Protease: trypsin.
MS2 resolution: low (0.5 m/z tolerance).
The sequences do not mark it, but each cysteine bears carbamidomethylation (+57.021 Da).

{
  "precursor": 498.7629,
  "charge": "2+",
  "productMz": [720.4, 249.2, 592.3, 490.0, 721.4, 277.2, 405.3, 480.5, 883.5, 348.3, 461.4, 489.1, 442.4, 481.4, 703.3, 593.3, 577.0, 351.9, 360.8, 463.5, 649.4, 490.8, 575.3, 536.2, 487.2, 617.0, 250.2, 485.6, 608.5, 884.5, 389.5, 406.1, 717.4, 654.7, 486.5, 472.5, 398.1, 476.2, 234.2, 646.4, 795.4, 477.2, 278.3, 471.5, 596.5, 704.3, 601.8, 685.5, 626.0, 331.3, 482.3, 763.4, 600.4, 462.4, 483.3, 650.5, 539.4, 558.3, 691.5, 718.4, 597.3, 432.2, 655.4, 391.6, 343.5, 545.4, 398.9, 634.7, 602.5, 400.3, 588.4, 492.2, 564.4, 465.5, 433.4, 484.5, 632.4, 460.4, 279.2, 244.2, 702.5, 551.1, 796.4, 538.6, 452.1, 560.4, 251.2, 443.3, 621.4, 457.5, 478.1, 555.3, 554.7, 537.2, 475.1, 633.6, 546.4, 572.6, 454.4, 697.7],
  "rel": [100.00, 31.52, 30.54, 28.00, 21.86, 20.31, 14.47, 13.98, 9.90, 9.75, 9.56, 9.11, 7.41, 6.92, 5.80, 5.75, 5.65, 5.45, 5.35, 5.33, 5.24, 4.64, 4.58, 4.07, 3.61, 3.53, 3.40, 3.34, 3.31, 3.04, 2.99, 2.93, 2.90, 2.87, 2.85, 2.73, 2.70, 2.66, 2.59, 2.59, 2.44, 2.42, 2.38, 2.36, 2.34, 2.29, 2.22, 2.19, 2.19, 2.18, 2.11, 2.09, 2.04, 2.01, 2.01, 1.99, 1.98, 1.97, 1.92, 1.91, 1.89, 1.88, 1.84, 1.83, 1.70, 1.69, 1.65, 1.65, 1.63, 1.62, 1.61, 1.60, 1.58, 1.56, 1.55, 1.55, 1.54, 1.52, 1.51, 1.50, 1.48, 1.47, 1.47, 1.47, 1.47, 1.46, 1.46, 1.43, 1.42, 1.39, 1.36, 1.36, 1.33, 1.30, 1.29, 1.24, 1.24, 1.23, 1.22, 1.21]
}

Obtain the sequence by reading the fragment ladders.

Precursor m/z = 498.7629, charge = 2+, neutral mass = 995.511 Da.

y series, read from the C-terminus, starting from water plus a proton (19.018):
y2 234.2: +215.2 = possibly K/Q + S, or N + T
y3 348.3: +114.1 = N
y4 461.4: +113.1 = L/I
y5 592.3: +130.9 = M
y6 720.4: +128.1 = K/Q
y7 883.5: +163.1 = Y
Mass difference, last y ion to MH+: 113.0 = L/I

b series, read from the N-terminus, beginning at a proton (1.007):
b2 277.2: +276.2 = possibly E + F, or E + M(+15.99), or L/I + Y
b3 405.3: +128.1 = K/Q
b5 649.4: +244.1 = possibly D + E, or F + P, or L/I + M, or M(+15.99) + P
b6 763.4: +114.0 = N
Remainder from the last b ion to MH+ minus water: 215.1 = possibly K/Q + S, or N + T

Sequence with mass gaps: LY(K/Q)MLN<215.2>. Mass does not tell L from I, so L stands for either.

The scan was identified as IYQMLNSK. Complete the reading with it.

215.2 Da is SK, whose residues add up to 215.127.
Its calculated mass is 995.511 Da, and the precursor gives 995.511.

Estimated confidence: 99%
Annotation: y6 720.4, a2 249.2, y5 592.3, parent-H2O 2+ 490.0, y6 isotope 721.4, b2 277.2, b3 405.3, y7 883.5, y3 348.3, y4 461.4, y6-NH3 703.3, y5 isotope 593.3, b5 649.4, y7 isotope 884.5, b3 isotope 406.1, y2 234.2, y6-NH3 isotope 704.3, b6 763.4, y4 isotope 462.4, b5 isotope 650.5